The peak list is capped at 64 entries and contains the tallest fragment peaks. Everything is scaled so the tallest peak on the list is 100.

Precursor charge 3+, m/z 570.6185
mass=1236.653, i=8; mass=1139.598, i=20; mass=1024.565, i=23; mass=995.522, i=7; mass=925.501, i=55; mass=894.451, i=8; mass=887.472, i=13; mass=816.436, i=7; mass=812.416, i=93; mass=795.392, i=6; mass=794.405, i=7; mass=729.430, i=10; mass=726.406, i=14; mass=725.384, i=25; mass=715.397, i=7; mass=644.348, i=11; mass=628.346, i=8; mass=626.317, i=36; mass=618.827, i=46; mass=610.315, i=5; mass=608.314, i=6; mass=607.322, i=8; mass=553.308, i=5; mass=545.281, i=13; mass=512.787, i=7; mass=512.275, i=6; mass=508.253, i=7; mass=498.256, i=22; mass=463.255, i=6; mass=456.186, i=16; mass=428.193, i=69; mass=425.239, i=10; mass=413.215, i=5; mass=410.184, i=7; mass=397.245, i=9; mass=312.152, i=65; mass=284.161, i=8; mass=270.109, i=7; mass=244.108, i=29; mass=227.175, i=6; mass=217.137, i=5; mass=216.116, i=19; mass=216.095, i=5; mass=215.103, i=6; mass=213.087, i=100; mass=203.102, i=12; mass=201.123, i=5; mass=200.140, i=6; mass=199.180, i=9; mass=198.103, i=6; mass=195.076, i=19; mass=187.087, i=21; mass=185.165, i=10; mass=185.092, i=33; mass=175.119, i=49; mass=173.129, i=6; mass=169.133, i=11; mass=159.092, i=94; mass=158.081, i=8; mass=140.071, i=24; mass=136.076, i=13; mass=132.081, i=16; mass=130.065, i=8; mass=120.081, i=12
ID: ETGWPDVLSVQWHR (99%)
Monoisotopic mass: 1708.8322 Da
Mass error: +0.9 ppm
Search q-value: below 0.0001
Organism: Frankia alni
Residues whose order the peaks leave open: E1-W4, W12-H13
Labelled peaks:
* 213.087 = b2-H2O
* 159.092 = imm W
* 812.416 = y6
* 925.501 = y7
* 175.119 = y1
* 618.827 = y10²⁺
* 626.317 = y4
* 244.108 = int(GW)
* 725.384 = y5
* 1024.565 = y8
* 498.256 = y3
* 1139.598 = y9
* 456.186 = b4-H2O
* 203.102 = a2
* 425.239 = int(PDVL)
* 1236.653 = y10
* 512.787 = y8²⁺
* 794.405 = y6-H2O
* 270.109 = b3-H2O
* 795.392 = y6-NH3
* 173.129 = int(LS-CO)
* 512.275 = int(PDVLS)
* 215.103 = int(DV)
* 463.255 = y7²⁺
* 610.315 = y10-NH3²⁺
* 201.123 = int(LS)

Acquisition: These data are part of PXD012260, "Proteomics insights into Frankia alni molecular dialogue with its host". Sample species: Frankia alni ACN14a. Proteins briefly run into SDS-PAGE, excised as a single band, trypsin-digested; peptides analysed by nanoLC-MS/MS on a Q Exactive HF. Conditions of this sample: strain: ACN14a. Proteins were cut into peptides with trypsin.